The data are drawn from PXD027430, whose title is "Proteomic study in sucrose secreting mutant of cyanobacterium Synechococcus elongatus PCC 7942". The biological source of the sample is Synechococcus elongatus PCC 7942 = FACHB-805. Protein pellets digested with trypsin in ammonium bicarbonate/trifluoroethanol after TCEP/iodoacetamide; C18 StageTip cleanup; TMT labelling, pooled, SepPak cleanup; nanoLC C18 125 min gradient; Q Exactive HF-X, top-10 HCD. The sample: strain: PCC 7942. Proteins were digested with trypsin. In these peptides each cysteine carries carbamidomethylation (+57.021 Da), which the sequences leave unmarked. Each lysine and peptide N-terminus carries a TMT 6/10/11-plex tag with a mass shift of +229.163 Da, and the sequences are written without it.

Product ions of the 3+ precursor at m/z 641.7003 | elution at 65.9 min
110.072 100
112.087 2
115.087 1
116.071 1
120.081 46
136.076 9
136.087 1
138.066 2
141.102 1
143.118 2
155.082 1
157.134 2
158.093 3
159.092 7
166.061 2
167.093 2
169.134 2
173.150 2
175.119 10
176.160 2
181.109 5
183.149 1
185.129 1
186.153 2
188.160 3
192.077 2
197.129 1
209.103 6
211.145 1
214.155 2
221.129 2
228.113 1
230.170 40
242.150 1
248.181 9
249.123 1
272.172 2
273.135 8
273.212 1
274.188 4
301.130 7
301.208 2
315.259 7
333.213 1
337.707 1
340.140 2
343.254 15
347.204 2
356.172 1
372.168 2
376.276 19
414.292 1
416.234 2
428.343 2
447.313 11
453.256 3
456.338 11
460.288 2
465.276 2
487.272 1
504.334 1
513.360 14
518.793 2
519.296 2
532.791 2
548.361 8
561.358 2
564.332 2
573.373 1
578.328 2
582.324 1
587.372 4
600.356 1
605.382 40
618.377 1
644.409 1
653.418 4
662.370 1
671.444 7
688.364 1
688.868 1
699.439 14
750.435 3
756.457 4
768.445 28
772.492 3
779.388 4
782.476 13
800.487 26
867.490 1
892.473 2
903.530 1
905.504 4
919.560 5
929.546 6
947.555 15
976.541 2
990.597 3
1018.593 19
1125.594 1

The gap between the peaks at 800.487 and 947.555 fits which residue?
The distance between the peaks is 147.068, which fits the residue mass of phenylalanine (F), 147.068.

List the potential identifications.
LIGWTFAHYGTAK 99%

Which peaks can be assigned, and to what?
376.276 y1 | 447.313 y2 | 548.361 y3 | 605.382 y4 | 768.445 y5 | 905.504 y6 | 453.256 y6(2+) | 976.541 y7 | 343.254 b1 | 456.338 b2 | 513.360 b3 | 699.439 b4 | 800.487 b5 | 947.555 b6 | 1018.593 b7 | 578.328 b8(2+) | 587.372 y4-H2O | 750.435 y5-H2O | 782.476 b5-H2O | 929.546 b6-H2O | 315.259 a1 | 428.343 a2 | 671.444 a4 | 772.492 a5 | 919.560 a6 | 990.597 a7 | 181.109 internal-AH-CO | 209.103 internal-AH | 221.129 internal-TF-CO | 249.123 internal-TF | 273.135 internal-HY-CO | 301.130 internal-HY | 356.172 internal-FAH | 372.168 internal-AHY | 110.072 H immonium | 120.081 F immonium | 136.076 Y immonium | 159.092 W immonium | 230.170 cleaved tag

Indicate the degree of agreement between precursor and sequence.
Calculated m/z 641.7013 implies an error of -1.5 ppm.

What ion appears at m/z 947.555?
m/z 947.555: b6, the first 6 residues (LIGWTF), charge 1+.

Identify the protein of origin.
DNA-directed RNA polymerase subunit beta' (rpoC2, Q31N15), residues 23 to 35; the same sequence is also encoded elsewhere (other genes: 1).